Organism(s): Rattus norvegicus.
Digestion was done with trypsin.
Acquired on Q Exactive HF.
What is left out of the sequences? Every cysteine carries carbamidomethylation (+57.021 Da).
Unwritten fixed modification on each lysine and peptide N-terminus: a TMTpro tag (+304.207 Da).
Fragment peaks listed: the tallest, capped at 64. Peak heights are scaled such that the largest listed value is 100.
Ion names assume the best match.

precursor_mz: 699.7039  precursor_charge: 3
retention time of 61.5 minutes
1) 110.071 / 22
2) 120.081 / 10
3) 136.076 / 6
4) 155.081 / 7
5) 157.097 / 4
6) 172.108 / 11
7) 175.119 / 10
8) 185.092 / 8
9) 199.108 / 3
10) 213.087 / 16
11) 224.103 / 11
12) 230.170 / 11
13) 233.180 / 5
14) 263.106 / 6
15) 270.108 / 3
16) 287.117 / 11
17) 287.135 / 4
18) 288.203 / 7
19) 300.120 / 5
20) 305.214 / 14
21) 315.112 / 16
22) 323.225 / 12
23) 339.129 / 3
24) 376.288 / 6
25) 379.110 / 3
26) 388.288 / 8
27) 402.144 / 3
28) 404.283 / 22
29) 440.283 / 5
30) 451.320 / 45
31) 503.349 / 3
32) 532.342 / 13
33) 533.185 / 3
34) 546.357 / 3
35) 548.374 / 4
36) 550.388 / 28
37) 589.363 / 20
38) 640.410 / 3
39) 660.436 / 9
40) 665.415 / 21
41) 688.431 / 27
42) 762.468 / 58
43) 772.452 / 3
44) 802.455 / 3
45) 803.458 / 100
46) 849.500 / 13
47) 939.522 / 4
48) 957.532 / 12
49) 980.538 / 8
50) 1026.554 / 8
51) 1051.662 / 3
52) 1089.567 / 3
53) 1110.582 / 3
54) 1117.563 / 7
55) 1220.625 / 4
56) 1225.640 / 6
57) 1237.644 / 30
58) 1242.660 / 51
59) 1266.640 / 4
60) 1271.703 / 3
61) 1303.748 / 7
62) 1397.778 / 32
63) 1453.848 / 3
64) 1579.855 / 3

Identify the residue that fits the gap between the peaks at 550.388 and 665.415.
For a gap of 115.027, the match is aspartate (D), with residue mass 115.027.

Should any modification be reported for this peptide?
Modifications to report: none.

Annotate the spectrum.
451.320 y1+ +K; 550.388 y2+ +V; 665.415 y3+ +D; 762.468 y4+ +P; 849.500 y5+ +S; 980.538 y6+ +M; 404.283 b1+ +V; 532.342 b2+ +Q; 589.363 b3+ +G; 688.431 b4+ +V; 803.458 b5+ +D; 957.532 b7+ +PG; 1117.563 b8+ +C; 939.522 b7-H2O+; 376.288 a1+; 660.436 a4+; 1089.567 a8+; 155.081 internal PG; 157.097 internal GV; 185.092 internal SP; 213.087 internal DP; 270.108 internal DPG; 300.120 internal SPD; 315.112 internal PGC; 379.110 internal CMS; 533.185 internal PGCMS; 305.214 whole tag

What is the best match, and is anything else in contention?
#1 VQGVDPGCMSPDVK (confidence 0.99)

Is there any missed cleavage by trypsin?
Count: 0.

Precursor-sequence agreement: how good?
Theory gives m/z 699.7037; the error is then +0.3 ppm.